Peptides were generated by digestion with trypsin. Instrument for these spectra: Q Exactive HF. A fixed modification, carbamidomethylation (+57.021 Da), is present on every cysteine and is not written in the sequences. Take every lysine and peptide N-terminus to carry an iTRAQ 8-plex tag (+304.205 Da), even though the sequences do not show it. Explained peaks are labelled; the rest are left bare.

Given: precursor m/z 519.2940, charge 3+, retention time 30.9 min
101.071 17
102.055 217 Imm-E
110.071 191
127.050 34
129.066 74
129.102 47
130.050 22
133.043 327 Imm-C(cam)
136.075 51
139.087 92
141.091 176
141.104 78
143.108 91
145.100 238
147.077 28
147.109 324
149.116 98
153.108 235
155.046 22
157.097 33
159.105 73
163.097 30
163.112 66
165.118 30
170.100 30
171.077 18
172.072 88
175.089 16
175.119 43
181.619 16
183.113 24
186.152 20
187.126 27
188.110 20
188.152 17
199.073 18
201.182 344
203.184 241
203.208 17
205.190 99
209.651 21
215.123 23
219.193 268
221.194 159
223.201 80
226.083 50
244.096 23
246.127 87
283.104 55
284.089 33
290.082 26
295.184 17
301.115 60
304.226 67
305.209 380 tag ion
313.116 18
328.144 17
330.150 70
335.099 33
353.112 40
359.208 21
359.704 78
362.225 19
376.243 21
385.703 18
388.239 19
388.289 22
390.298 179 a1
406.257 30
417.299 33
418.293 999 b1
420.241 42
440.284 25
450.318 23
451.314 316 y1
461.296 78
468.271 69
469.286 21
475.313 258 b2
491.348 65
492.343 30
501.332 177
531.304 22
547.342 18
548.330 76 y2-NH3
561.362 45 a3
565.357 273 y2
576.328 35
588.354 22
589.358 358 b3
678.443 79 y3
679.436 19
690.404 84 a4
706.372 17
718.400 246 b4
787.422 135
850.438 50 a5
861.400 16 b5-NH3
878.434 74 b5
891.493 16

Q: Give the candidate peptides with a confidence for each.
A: IGNECLNK (confidence 0.99)

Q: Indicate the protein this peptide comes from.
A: Charged multivesicular body protein 6 (CHMP6, A0A8C2PF26), residues 106 to 113.